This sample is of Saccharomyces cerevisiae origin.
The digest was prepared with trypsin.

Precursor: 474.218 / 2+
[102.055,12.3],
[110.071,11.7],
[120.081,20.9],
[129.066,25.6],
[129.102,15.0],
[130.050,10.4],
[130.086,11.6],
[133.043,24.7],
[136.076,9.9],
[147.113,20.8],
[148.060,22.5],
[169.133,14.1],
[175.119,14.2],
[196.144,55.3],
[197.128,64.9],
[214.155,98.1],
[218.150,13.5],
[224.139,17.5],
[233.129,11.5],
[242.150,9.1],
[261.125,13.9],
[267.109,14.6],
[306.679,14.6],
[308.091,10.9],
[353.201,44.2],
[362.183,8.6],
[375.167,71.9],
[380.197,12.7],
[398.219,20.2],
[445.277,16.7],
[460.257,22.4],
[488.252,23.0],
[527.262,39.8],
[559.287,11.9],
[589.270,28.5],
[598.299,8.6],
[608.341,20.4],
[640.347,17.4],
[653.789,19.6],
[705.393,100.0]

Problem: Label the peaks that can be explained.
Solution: 148.06 y1+ +E | 308.09 y2+ +C[+57.0215] | 398.22 b3+ +FIH | 527.26 b4+ +E | 640.35 b5+ +L | 130.05 y1-H2O+ | 102.06 imm. E | 110.07 imm. H | 120.08 imm. F | 133.04 imm. C(cam)

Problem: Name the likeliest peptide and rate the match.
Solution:
1) FIHELC[+57.0215]E, 0.98

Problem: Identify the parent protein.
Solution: Multifunctional tryptophan biosynthesis protein (TRP3, P00937), residues 478 to 484.